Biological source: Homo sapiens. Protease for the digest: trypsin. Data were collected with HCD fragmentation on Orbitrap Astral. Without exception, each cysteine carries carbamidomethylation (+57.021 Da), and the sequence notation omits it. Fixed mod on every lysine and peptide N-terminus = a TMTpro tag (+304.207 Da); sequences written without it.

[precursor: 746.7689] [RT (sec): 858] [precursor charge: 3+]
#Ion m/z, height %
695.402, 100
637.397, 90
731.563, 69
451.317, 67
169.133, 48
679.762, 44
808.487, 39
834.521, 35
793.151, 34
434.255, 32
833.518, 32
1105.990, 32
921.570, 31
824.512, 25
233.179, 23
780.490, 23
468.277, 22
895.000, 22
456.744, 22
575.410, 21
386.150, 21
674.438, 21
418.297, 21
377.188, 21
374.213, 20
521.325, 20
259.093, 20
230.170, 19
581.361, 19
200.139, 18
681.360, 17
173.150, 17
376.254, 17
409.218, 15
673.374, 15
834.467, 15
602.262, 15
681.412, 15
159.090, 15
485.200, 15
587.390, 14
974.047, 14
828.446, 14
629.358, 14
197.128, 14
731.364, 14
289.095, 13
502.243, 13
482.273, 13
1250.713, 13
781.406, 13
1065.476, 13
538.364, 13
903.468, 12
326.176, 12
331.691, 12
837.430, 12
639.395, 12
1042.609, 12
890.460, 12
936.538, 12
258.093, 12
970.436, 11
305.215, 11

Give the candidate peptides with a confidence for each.
YLNILPCQVPVWK (firm)

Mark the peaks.
159.090 = Imm-W; 305.215 = tag ion; 386.150 = int PCQ; 451.317 = y1; 468.277 = b1; 482.273 = int VPVW; 581.361 = b2; 637.397 = y2; 695.402 = b3; 780.490 = a4; 808.487 = b4; 833.518 = y4; 921.570 = b5

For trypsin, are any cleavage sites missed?
Zero.

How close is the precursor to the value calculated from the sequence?
The error is -1.9 ppm, given a calculated m/z of 746.7703.

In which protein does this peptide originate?
GATOR2 complex protein WDR59 (WDR59, Q6PJI9), residues 227 to 239.